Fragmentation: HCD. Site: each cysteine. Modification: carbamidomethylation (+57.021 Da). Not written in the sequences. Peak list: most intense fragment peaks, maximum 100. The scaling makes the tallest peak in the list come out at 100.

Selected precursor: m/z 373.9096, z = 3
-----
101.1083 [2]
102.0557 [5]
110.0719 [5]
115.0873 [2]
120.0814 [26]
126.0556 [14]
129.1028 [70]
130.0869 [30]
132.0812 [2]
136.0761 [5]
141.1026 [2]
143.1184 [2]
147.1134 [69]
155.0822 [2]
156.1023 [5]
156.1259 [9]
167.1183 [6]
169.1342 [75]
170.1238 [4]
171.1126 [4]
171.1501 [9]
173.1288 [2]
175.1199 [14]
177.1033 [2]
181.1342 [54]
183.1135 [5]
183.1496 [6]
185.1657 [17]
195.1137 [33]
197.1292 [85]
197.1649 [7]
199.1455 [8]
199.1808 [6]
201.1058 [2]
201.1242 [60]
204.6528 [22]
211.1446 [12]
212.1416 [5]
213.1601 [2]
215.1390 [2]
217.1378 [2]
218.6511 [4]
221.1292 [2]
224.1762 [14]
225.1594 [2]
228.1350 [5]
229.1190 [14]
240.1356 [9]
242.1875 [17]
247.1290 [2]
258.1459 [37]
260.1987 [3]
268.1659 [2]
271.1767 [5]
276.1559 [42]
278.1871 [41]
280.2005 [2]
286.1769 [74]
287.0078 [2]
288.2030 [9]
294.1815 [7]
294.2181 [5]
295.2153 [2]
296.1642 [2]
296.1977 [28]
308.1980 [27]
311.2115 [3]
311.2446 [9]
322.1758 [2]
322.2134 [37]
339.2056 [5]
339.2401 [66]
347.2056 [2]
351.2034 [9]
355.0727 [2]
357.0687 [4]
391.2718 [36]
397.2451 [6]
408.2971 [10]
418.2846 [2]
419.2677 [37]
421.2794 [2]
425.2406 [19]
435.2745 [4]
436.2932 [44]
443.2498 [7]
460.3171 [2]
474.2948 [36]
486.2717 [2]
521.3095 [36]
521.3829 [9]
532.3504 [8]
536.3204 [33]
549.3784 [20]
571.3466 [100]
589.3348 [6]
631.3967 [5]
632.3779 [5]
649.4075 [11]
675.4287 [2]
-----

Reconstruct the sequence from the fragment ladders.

Precursor m/z 373.9096 at 3+ works out to 1118.707 Da neutral mass.

y fragments, read from the C-terminus, starting with one water and one proton (19.018):
y1 147.1134: +128.0956 = K
y2 276.1559: +129.0425 = E
y4 474.2948: +198.1389 = possibly V + V
y5 571.3466: +97.0518 = P
What is left from the last y ion to MH+: 548.37 = residues left unassigned

b ladder as read from the N-terminus, with a proton (1.007) as the base:
b2 242.1875: +241.1802 = a gap, perhaps K + L/I
b3 339.2401: +97.0526 = P
b4 436.2932: +97.0531 = P
b5 549.3784: +113.0852 = L/I

Partial sequence: [241.1802 Da]PPLP[198.1389 Da]EK. I and L are not distinguished.

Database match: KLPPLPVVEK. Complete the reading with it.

The gap of 241.1802 is KL, calculated 241.179.
The gap of 198.1389 is VV, calculated 198.137.
Peptide mass: 1118.706 Da (calculated).

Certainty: confident
Fragment annotation: 571.3466 -> y5, 197.1292 -> int PV, 169.1342 -> int PV-CO, 286.1769 -> y5²⁺, 129.1028 -> y1-H2O, 147.1134 -> y1, 339.2401 -> b3, 201.1242 -> int VE-CO, 436.2932 -> b4, 276.1559 -> y2, 419.2677 -> b4-NH3, 322.2134 -> b3-NH3, 258.1459 -> y2-H2O, 474.2948 -> y4, 195.1137 -> int PP, 130.0869 -> y1-NH3, 296.1977 -> int PVV, 308.1980 -> int LPP, 549.3784 -> b5, 425.2406 -> int PVVE, 242.1875 -> b2, 224.1762 -> b2-H2O, 229.1190 -> int VE, 211.1446 -> int LP, 408.2971 -> a4, 521.3829 -> a5, 171.1501 -> int VV-CO, 311.2446 -> a3, 532.3504 -> b5-NH3, 199.1455 -> int VV, 167.1183 -> int PP-CO, 183.1496 -> int LP-CO, 102.0557 -> imm E, 218.6511 -> b4²⁺, 170.1238 -> b3²⁺, 225.1594 -> b2-NH3, 101.1083 -> a1, 421.2794 -> int LPPL, 418.2846 -> b4-H2O